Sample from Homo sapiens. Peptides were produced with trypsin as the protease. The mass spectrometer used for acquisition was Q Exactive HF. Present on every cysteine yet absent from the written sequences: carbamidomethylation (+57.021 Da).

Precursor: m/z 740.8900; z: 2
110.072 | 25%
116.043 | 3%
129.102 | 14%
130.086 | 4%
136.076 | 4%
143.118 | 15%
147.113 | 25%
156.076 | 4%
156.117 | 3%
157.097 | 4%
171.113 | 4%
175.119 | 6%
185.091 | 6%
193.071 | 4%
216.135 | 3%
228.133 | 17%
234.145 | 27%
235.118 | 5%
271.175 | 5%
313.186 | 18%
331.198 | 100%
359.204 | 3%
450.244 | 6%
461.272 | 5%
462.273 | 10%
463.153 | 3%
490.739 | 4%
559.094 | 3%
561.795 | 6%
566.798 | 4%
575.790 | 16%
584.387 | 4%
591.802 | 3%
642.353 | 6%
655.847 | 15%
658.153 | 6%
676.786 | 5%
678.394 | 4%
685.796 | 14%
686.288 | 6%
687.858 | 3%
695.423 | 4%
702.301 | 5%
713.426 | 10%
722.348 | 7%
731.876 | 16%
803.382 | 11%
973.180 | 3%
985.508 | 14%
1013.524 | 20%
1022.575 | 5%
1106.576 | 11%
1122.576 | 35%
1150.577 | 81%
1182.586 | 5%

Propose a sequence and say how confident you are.
GLGACTSRPIHPSK (confidence 0.99)

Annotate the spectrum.
110.072 is immonium H; 129.102 is y1-H2O; 130.086 is y1-NH3; 143.118 is a2; 147.113 is y1; 157.097 is PS-CO internal; 171.113 is b2; 185.091 is PS internal; 216.135 is y2-H2O; 228.133 is b3; 234.145 is y2; 235.118 is HP internal; 313.186 is y3-H2O; 331.198 is y3; 450.244 is y4-H2O; 461.272 is y8(2+); 566.798 is b11-H2O(2+); 575.790 is b11(2+); 591.802 is y10(2+); 678.394 is y6; 731.876 is parent-H2O(2+); 803.382 is b8; 1013.524 is b10; 1022.575 is y9; 1150.577 is b11